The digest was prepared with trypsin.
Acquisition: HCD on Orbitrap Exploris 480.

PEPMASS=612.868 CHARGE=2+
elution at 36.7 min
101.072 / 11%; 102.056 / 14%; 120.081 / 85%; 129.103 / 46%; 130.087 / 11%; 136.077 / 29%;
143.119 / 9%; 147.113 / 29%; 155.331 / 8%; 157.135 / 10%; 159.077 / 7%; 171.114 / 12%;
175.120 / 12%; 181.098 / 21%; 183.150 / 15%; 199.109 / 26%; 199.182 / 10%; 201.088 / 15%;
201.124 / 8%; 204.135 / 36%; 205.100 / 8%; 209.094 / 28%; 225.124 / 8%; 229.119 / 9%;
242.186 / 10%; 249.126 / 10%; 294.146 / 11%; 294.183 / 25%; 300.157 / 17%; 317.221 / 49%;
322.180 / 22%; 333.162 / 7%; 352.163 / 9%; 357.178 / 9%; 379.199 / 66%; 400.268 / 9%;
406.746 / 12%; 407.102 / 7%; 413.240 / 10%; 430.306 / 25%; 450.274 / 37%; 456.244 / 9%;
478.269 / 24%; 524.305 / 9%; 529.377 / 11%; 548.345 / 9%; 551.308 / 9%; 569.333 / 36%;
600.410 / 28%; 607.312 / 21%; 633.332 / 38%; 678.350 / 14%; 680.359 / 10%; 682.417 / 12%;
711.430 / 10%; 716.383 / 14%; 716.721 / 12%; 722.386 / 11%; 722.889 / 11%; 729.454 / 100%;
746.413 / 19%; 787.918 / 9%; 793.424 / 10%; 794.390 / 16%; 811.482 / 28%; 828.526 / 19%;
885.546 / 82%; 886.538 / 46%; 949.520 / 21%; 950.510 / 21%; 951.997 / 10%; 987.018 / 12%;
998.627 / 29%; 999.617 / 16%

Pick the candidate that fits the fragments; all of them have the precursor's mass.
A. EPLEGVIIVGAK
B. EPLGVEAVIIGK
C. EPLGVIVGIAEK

EPLGVEAVIIGK, labeled B. Count the b and y ions that match: 5 for A, 11 for B and 6 for C.

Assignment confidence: 99%
Ions assigned:
- 147.113: y1
- 204.135: y2
- 317.221: y3
- 430.306: y4
- 529.377: y5
- 600.410: y6
- 729.454: y7
- 828.526: y8
- 885.546: y9
- 998.627: y10
- 548.345: y11^2
- 129.103: y1-18
- 130.087: y1-17
- 209.094: b2-18
- 322.180: b3-18
- 379.199: b4-18
- 478.269: b5-18
- 607.312: b6-18
- 678.350: b7-18
- 102.056: a1
- 199.109: a2
- 143.119: int. LG-28
- 171.114: int. LG
- 201.088: int. EA
- 201.124: int. VE-28
- 229.119: int. VE
- 300.157: int. VEA
- 357.178: int. GVEA
- 413.240: int. EAVI